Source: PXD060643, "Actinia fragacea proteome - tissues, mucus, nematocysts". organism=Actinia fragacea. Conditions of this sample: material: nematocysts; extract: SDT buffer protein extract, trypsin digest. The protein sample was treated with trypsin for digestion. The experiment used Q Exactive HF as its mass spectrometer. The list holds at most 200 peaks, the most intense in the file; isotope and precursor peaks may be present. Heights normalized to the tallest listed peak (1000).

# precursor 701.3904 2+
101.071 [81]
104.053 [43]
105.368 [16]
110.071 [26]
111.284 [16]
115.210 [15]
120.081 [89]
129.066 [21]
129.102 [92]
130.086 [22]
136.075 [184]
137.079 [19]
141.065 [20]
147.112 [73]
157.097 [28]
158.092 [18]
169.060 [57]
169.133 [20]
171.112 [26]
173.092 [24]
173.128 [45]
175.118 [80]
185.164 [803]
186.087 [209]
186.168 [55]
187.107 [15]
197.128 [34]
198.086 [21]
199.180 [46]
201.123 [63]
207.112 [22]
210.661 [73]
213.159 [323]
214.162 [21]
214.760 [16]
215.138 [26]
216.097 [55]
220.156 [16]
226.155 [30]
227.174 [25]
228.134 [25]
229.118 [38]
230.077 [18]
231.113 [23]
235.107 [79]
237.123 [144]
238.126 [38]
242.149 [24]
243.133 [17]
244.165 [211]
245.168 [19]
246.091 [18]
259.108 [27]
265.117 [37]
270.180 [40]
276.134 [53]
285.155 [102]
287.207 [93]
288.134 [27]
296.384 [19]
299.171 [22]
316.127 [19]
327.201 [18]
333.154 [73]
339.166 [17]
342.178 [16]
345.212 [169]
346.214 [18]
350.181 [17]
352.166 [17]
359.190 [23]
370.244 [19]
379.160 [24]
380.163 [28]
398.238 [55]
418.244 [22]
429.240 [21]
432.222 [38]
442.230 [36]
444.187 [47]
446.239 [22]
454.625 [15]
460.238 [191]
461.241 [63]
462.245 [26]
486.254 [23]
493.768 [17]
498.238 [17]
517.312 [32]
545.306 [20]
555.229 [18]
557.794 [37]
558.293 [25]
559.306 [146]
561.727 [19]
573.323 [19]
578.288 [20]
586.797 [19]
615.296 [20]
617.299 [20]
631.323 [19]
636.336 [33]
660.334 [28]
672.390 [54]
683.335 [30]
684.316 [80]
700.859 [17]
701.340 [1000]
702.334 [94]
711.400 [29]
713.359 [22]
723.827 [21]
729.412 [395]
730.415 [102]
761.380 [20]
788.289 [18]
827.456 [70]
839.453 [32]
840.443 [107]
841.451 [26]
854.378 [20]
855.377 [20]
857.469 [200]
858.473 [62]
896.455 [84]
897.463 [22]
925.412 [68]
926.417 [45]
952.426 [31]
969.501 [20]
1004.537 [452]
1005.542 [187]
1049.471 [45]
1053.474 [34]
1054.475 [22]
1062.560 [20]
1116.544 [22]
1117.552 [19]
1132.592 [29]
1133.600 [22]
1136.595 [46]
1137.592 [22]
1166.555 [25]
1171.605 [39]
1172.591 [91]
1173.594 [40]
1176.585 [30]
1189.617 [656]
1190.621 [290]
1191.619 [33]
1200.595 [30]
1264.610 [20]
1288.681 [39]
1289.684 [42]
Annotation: 147.112 -> y1 +K, 244.165 -> y2 +P, 345.212 -> y3 +T, 460.238 -> y4 +D, 559.306 -> y5 +V, 672.390 -> y6 +L, 729.412 -> y7 +G, 857.469 -> y8 +Q, 429.240 -> y8++, 1004.537 -> y9 +F, 1132.592 -> y10 +Q, 1189.617 -> y11 +G, 1288.681 -> y12 +V, 213.159 -> b2 +IV, 270.180 -> b3 +G, 398.238 -> b4 +Q, 545.306 -> b5 +F, 129.102 -> y1-H2O, 130.086 -> y1-NH3, 226.155 -> y2-H2O, 327.201 -> y3-H2O, 442.230 -> y4-H2O, 711.400 -> y7-H2O, 839.453 -> y8-H2O, 840.443 -> y8-NH3, 493.768 -> y9-H2O++, 557.794 -> y10-H2O++, 1171.605 -> y11-H2O, 1172.591 -> y11-NH3, 586.797 -> y11-NH3++, 636.336 -> y12-NH3++, 713.359 -> b7-NH3, 185.164 -> a2, 370.244 -> a4, 517.312 -> a5, 157.097 -> internal-VG, 158.092 -> internal-GQ-CO, 171.112 -> internal-GL, 186.087 -> internal-GQ, 276.134 -> internal-QF, 285.155 -> internal-VGQ, 299.171 -> internal-QGL, 333.154 -> internal-GQF, 432.222 -> internal-VGQF, 446.239 -> internal-FQGL, 101.071 -> Imm-Q, 120.081 -> Imm-F, 186.168 -> a2 isotope, 214.162 -> b2 isotope, 245.168 -> y2 isotope, 346.214 -> y3 isotope, 461.241 -> y4 isotope, 462.245 -> y4 2nd isotope, 558.293 -> y10-H2O++ isotope, 730.415 -> y7 isotope, 841.451 -> y8-NH3 isotope, 858.473 -> y8 isotope, 1005.542 -> y9 isotope, 1133.600 -> y10 isotope, 1173.594 -> y11-NH3 isotope, 1190.621 -> y11 isotope, 1191.619 -> y11 2nd isotope, 1289.684 -> y12 isotope
Possible sequences:
1. IVGQFQGLVDTPK 99%
Modified residues: none; Share of listed intensity explained: 61%; Backbone bonds with an ion: 12 of 12; Protein match: Thioredoxin, mitochondrial-like (LOC116295391, A0A6P8HUS7); Protein positions: 117-129; Neutral mass: 1400.766 Da; Cleavage: one end was not made by the enzyme; Order not fixed by the main ion series: none